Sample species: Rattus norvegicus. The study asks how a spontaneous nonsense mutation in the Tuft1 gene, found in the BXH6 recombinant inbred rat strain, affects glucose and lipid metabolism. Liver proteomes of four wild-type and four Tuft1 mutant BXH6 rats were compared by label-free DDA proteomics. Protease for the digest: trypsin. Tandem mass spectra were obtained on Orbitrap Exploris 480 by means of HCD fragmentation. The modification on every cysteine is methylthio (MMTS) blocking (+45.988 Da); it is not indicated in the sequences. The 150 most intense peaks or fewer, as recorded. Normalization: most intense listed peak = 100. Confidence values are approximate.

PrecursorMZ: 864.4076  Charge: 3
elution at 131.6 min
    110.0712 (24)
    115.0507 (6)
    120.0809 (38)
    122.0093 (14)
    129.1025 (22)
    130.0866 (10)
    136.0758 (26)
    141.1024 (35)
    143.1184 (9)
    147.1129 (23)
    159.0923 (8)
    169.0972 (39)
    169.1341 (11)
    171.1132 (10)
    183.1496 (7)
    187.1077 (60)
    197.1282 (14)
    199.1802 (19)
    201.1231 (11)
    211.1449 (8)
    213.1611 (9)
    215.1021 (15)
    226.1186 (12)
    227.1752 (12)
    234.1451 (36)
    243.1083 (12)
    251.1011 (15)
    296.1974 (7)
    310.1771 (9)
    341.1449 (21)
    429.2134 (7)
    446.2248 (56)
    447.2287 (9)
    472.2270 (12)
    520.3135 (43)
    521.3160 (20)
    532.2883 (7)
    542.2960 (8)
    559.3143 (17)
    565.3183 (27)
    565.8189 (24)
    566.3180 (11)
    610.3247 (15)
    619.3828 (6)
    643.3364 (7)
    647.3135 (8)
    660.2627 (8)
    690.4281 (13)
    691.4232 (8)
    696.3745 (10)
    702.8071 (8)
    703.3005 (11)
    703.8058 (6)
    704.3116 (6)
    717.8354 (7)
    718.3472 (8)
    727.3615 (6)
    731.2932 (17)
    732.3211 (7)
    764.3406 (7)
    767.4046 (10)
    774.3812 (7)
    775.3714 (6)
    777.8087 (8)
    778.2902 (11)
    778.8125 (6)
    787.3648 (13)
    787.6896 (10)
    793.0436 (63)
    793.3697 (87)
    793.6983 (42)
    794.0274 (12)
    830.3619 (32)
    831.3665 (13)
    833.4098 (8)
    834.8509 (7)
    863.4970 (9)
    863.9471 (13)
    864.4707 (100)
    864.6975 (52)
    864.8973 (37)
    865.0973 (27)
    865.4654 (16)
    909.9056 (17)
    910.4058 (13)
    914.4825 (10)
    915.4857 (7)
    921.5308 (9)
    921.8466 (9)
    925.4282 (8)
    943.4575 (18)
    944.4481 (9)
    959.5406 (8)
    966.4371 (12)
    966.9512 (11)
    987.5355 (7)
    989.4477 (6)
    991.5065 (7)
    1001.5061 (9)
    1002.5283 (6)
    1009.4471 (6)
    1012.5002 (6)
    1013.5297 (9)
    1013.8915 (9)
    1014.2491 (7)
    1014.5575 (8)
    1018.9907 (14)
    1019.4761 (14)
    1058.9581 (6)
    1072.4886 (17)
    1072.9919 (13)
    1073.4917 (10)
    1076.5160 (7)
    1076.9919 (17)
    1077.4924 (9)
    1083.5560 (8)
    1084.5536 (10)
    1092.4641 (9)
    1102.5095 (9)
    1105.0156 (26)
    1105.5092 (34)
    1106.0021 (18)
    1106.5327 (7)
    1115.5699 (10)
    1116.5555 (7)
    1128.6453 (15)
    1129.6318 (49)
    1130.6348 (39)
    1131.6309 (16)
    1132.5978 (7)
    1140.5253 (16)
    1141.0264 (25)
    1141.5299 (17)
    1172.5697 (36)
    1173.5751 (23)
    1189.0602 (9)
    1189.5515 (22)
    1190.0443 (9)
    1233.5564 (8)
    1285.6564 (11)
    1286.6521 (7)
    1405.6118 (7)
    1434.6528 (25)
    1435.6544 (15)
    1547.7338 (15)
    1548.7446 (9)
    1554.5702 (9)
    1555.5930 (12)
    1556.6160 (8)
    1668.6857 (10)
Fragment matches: 147.1129 -> y1 +K, 234.1451 -> y2 +S, 446.2248 -> y4 +PD, 559.3143 -> y5 +L, 696.3745 -> y6 +H, 767.4046 -> y7 +A, 914.4825 -> y8 +F, 1001.5061 -> y9 +S, 1115.5699 -> y10 +N, 1172.5697 -> y11 +G, 1285.6564 -> y12 +L, 643.3364 -> y12 2+, 1434.6528 -> y13 +C, 717.8354 -> y13 2+, 1547.7338 -> y14 +I, 774.3812 -> y14 2+, 1018.9907 -> y19 2+, 1076.5160 -> y20 2+ +D, 1105.0156 -> y21 2+ +G, 1140.5253 -> y22 2+ +A, 1189.0602 -> y23 2+ +P, 793.0436 -> y23 3+, 215.1021 -> b2 +DV, 129.1025 -> y1-H2O, 130.0866 -> y1-NH3, 187.1077 -> a2, 226.1186 -> int. PAG, 341.1449 -> int. PAGD, 110.0712 -> immonium H, 120.0809 -> immonium F, 447.2287 -> y4 iso1, 915.4857 -> y8 iso1, 1105.5092 -> y21 2+ iso1, 1106.0021 -> y21 2+ iso2, 1141.0264 -> y22 2+ iso1, 1141.5299 -> y22 2+ iso2, 1173.5751 -> y11 iso1, 1189.5515 -> y23 2+ iso1, 1190.0443 -> y23 2+ iso2, 1286.6521 -> y12 iso1, 1435.6544 -> y13 iso1, 1548.7446 -> y14 iso1
Candidate peptides:
#1 DVPAGDGFDAVICLGNSFAHLPDSK (prob. 99%)
PTMs: only the fixed ones
Molecular formula: C113H171N29O37S2
Monoisotopic mass: 2590.1832 Da
Matched intensity: 34%
Backbone bonds with an ion: 18 of 24
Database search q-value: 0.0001
Protein: Glycine N-methyltransferase (Gnmt, P13255)
Protein's organism: Rattus norvegicus